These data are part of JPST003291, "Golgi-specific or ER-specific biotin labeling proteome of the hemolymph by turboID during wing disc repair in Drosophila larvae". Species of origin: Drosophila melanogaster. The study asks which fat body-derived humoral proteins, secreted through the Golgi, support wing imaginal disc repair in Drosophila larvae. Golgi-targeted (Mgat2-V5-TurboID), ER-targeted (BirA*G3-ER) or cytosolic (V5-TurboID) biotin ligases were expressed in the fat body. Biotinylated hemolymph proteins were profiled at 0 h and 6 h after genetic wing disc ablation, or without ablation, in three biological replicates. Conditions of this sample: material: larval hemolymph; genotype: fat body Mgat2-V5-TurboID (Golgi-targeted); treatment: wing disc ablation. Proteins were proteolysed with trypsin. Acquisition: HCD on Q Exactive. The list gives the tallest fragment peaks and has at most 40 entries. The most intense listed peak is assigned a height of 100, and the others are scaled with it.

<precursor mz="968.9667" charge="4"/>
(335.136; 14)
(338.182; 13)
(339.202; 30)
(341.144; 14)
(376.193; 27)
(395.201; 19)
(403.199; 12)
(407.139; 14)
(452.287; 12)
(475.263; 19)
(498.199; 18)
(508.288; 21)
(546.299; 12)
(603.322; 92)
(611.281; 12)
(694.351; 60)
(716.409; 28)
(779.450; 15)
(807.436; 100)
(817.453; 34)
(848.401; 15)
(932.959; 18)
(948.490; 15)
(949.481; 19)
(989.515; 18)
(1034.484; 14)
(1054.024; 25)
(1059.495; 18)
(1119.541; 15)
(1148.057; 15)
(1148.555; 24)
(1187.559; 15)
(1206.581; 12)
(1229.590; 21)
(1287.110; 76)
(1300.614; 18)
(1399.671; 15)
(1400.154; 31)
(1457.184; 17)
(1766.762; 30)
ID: LSHGLGEIPQFSWFHQIEMGYDPQLIYYNGIGY
Confidence: 0.90
Calculated monoisotopic mass: 3871.8345 Da
Error: +0.8 ppm
Explained intensity: 53%
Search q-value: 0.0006
Protein: Larval serum protein 1 alpha chain (Lsp1alpha, P11995)
Location: 370-402
Peptide ends: one end was not made by the enzyme
Stretches of unproven order: L1-H3, G6-E7, P9-Q16, P23-Q24, L25-Y33
Fragment assignments:
338.182 b3
395.201 b4
508.288 b5
694.351 b7
807.436 b8
932.959 b16^2
989.515 b17^2
1054.024 b18^2
1119.541 b19^2
1148.057 b20^2
1229.590 b21^2
1287.110 b22^2
1399.671 b24^2
335.136 int(YNG)
339.202 int(IPQ)
341.144 int(DPQ)
452.287 int(PQLI)
498.199 int(YYNG)
1148.555 b20^2+i